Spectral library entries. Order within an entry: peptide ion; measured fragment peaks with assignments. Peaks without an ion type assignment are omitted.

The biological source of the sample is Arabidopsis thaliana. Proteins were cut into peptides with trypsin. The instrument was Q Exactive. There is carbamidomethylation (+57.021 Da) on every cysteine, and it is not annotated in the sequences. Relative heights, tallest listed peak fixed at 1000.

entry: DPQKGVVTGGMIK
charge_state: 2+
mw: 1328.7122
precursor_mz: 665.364
mass_to_charge: [101.071,104.053,129.102,130.086,147.113,185.092,195.077,198.124,213.086,226.118,257.161,260.196,323.136,324.117,341.145,347.138,354.213,448.259,469.238,470.249,495.292,505.280,508.253,526.259,550.319,550.814,559.323,598.845,599.343,606.327,607.849,625.333,656.355,656.853,705.395,724.396,804.470,825.454,843.473,861.486,939.482,989.581,1070.537,1100.612,1117.626]
I: [370,69,216,85,211,152,24,65,78,277,40,98,107,22,125,23,95,41,63,50,82,87,22,30,116,163,54,43,60,169,1000,39,124,167,219,33,74,26,27,847,40,397,83,35,38]
ann: ["immonium Q","immonium M","y1-H2O","y1-NH3","y1","a2","b2-H2O","internal-PQ-CO","b2","internal-PQ","internal-QK","y2","b3-H2O","b3-NH3","b3","internal-TGGM","internal-PQK","y4","b4","b10^2","y10^2","y5","b5-H2O","b5","y11-H2O^2","y11-NH3^2","y11^2","y12-H2O^2","y12-NH3^2","y6","y12^2","b6","p-H2O^2","p-NH3^2","y7","b7","y8","b8","y9-H2O","y9","b10","y10","b11","y11-NH3","y11"]
Probability: 99%

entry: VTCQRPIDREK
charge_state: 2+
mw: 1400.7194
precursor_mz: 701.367
mass_to_charge: [102.055,129.102,133.044,173.129,201.124,276.158,289.098,432.257,563.794,628.317,643.322,645.316,692.365,692.859,739.411,757.422,970.479,1024.564]
I: [27,42,37,59,41,38,34,553,160,184,60,110,697,1000,86,166,506,33]
ann: ["immonium E","y1-H2O","immonium C(cam)","a2","b2","y2","internal-CQ","y3","b9^2","b10^2","y10-NH3^2","b5","p-H2O^2","p-NH3^2","y6-H2O","y6","b8","y8-NH3"]
Probability: 99%

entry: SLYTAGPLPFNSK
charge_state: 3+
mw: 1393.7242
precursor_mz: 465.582
mass_to_charge: [120.081,129.102,136.076,173.129,201.124,234.145,296.658,331.161,348.189,359.171,364.186,446.203,447.218,495.255,574.301,575.282,592.310,705.395]
I: [49,88,320,539,136,87,239,54,224,113,49,65,43,123,57,241,1000,55]
ann: ["immonium F","y1-H2O","immonium Y","a2","b2","y2","y5^2","y3-NH3","y3","internal-PFN","b3","internal-PFNS","b4-H2O","y4","y5-H2O","b6-H2O","y5","y6"]
Probability: 99%